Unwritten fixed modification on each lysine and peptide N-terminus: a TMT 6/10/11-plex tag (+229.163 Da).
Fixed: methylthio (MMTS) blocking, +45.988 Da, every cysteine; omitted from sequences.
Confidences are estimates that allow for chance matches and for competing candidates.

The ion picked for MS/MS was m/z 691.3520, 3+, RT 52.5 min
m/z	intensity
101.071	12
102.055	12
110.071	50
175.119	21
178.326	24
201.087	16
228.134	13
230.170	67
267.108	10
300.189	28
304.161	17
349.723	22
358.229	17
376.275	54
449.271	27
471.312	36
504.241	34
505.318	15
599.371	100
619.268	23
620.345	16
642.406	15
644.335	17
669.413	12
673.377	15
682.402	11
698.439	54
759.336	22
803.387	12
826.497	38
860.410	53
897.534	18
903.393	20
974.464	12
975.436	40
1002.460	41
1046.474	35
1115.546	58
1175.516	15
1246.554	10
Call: QLQVQAEADGLADAEER
Est. probability: 99%
Chemical formula: C83[13C]4H143N24[15N]O33
Precursor error: -2.1 ppm
Matched intensity: 58%
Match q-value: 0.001
Protein match: Myosin-4 (Myh4, Q5SX39)
Taxon: Mus musculus
Precursor neutral mass: 2071.034 Da
Termini: one end was not made by the enzyme
Order not shown by the fragments: L11-A12, A14-E15
Annotation:
101.071 imm Q
102.055 imm E
175.119 y1
201.087 int AE
228.134 int QV
230.170 intact tag
304.161 y2
358.229 b1
471.312 b2
504.241 y4
599.371 b3
619.268 y5
698.439 b4
803.387 y7
826.497 b5
860.410 y8
897.534 b6
975.436 y9
1046.474 y10
1175.516 y11
1246.554 y12

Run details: Biological source: Mus musculus. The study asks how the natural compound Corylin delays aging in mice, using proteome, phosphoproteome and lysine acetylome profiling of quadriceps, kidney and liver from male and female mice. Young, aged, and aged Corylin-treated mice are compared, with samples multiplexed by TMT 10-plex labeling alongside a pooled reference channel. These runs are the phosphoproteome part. Conditions of this sample: strain: C57BL/6J; material: quadriceps muscle; extract: TiO2 phosphopeptide enrichment (acetyl-lysine flow-through); sex: male; mixed groups: young, aged, aged + Corylin, pooled reference. The proteins had been digested by trypsin. What were the spectra measured on? Orbitrap Fusion Lumos.